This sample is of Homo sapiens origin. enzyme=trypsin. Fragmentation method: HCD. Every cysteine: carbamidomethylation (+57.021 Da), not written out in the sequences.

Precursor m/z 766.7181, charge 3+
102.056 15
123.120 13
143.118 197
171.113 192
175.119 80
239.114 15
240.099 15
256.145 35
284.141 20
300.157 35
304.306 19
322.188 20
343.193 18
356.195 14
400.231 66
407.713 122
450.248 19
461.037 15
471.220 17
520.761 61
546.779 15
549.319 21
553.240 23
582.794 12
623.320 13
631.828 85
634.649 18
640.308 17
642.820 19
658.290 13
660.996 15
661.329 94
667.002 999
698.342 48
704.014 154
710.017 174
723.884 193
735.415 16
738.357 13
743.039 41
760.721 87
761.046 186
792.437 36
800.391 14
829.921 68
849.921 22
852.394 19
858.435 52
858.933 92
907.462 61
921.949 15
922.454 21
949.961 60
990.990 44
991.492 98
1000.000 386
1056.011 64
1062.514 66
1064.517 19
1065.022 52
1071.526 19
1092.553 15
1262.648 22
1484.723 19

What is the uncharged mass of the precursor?
By the relation M = (m/z − 1.00728) × 3, M is 2297.132 Da.

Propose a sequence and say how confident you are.
AVEPWGPDLHRPEEREPQR
Probability correct: 99%

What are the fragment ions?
{"y1": 175.119, "y3": 400.231, "y5 2+": 343.193, "y6 2+": 407.713, "y8 2+": 520.761, "y11 2+": 723.884, "y13 2+": 829.921, "y14 2+": 858.435, "y16 2+": 1000.000, "y16 3+": 667.002, "y17 2+": 1064.517, "y17 3+": 710.017, "y18 3+": 743.039, "b2": 171.113, "b3": 300.157, "b6": 640.308, "b8": 852.394, "b13": 1484.723, "b16 2+": 949.961, "b18 2+": 1062.514, "y14-NH3 2+": 849.921, "y16-H2O 2+": 990.990, "y16-NH3 2+": 991.492, "y17-NH3 2+": 1056.011, "a2": 143.118, "p-H2O 3+": 760.721, "p-NH3 3+": 761.046, "PW-CO internal": 256.145, "PW internal": 284.141, "PWGPD internal": 553.240, "E immonium": 102.056, "y14 2+ isotope": 858.933}